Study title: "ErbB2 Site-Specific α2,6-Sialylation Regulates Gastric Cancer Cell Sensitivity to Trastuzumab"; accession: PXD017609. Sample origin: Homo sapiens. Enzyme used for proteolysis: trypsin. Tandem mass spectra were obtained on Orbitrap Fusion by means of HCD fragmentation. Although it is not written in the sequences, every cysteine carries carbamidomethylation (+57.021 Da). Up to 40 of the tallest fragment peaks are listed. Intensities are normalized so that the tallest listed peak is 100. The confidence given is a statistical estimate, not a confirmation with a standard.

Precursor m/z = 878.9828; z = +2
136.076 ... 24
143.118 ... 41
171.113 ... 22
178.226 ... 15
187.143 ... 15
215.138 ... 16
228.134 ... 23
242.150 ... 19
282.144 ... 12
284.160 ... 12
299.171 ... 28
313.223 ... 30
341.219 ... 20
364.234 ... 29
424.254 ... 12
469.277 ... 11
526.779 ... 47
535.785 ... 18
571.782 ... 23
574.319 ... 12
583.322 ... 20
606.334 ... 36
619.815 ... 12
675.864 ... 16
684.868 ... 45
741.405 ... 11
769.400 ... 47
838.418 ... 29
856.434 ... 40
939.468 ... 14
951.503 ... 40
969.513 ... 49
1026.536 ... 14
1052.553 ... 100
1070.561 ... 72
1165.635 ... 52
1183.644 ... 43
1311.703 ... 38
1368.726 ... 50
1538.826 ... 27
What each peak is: y6 at 574.319 | b3 at 364.234 | b6 at 606.334 | b7 at 769.400 | b8 at 856.434 | b9 at 969.513 | b10 at 1070.561 | b10(2+) at 535.785 | b11 at 1183.644 | b12 at 1311.703 | b13 at 1368.726 | b13(2+) at 684.868 | b14(2+) at 741.405 | b15 at 1538.826 | b8-H2O at 838.418 | b9-H2O at 951.503 | b10-H2O at 1052.553 | b10-H2O(2+) at 526.779 | b11-H2O at 1165.635 | b11-H2O(2+) at 583.322 | b13-H2O(2+) at 675.864 | int GL-CO at 143.118 | int GL at 171.113 | int LT-CO at 187.143 | int LT at 215.138 | int GLG at 228.134 | int LQ at 242.150 | int LQG at 299.171 | int GLGI at 341.219 | Imm-Y at 136.076
First choice: ILHNGAYSLTLQGLGIS (0.99)
Modified residues: none
Molecular formula: C79H129N21O24
Error: -0.5 ppm
Explained intensity: 87%
Bond coverage: 11 of 16
Protein: Receptor tyrosine-protein kinase erbB-2 (ERBB2, P04626)
Protein's organism: Homo sapiens